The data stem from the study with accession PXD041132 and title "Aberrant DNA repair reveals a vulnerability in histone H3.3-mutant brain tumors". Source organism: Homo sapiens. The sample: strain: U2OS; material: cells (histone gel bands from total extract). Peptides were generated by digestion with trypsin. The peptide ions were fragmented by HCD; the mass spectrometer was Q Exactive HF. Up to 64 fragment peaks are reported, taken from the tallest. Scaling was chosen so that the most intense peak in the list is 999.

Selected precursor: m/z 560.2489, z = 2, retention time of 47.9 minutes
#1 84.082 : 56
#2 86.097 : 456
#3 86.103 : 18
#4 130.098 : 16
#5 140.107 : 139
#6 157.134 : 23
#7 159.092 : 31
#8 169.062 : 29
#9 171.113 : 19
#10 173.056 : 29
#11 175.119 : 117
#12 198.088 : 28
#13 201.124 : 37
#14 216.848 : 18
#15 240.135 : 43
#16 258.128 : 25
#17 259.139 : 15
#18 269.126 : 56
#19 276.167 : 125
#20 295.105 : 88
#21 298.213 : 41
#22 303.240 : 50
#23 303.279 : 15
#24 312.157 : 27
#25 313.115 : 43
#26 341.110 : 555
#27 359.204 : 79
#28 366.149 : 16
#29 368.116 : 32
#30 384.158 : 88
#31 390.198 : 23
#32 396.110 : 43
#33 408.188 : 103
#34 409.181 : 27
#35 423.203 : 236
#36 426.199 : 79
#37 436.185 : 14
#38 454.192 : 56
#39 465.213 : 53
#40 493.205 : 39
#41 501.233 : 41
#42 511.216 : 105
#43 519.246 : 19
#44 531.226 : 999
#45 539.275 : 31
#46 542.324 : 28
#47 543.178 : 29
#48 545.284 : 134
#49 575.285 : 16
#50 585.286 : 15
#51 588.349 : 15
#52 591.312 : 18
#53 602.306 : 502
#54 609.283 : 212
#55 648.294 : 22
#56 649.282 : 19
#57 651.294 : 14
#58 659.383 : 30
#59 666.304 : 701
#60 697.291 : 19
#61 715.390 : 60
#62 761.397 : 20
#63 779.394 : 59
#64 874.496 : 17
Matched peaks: 175.12 is y1 +R, 276.17 is y2 +T, 423.20 is y3 +M[Oxidation], 609.28 is y4 +W, 666.30 is y5 +G, 779.39 is y6 +L, 390.20 is y6(2+), 169.06 is b2 +[Gln->pyro-Glu]-QG, 341.11 is b4 +GD, 454.19 is b5 +L, 511.22 is b6 +G, 697.29 is b7 +W, 259.14 is y2-NH3, 359.20 is y3-CH4SO, 545.28 is y4-CH4SO, 602.31 is y5-CH4SO, 648.29 is y5-H2O, 649.28 is y5-NH3, 715.39 is y6-CH4SO, 436.19 is b5-H2O, 493.21 is b6-H2O, 198.09 is a3, 313.12 is a4, 426.20 is a5, 171.11 is internal LG, 173.06 is internal GD, 86.10 is immonium L/I, 159.09 is immonium W
Sequences that fit:
#1 [Gln->pyro-Glu]-QGGDLGWM[Oxidation]TR: firm
Modified residues: cyclisation to pyroglutamate on the N-terminus and oxidation on M8
Chemical formula: C47H70N14O16S
Calculated monoisotopic mass: 1118.4815 Da
Mass error: +1.6 ppm
From protein: Peptidyl-prolyl cis-trans isomerase NIMA-interacting 4 (PIN4, Q9Y237)
Residues: 78-87